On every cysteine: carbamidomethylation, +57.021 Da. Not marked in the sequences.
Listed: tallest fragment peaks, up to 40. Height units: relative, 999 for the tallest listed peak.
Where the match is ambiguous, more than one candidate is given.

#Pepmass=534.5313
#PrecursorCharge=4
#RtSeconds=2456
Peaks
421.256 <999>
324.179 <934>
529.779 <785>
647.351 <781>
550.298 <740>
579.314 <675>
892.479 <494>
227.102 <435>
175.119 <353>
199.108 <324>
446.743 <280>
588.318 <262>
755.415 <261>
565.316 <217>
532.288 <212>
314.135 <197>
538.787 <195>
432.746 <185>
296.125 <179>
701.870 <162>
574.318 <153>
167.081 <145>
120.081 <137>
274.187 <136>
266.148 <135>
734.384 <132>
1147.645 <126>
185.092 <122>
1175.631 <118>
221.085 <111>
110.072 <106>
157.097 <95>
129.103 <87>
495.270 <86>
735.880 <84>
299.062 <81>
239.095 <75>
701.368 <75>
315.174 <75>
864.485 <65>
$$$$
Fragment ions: 175.119 (y1), 274.187 (y2), 421.256 (y3), 550.298 (y4), 647.351 (y5), 324.179 (y5^2), 734.384 (y6), 532.288 (y4-18), 315.174 (y5-18^2), 735.880 (b14-18^2), 157.097 (PS-28 internal), 167.081 (PS-18 internal), 185.092 (PS internal), 199.108 (PE-28 internal), 227.102 (PE internal), 296.125 (PES-18 internal), 314.135 (PES internal), 110.072 (imm. H), 120.081 (imm. F)
Candidates: {"LVSRAVEHPSVPESPEFVR": 0.90}
Calculated mass: 2134.1171 Da | Share of listed intensity explained: 57% | Cleavages seen: 6 of 18 | From protein: StAR-related lipid transfer protein 7, mitochondrial (STARD7, Q9NQZ5) | Measured neutral mass: 2134.096 Da

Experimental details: Taxon: Homo sapiens. Fragmentation used: HCD.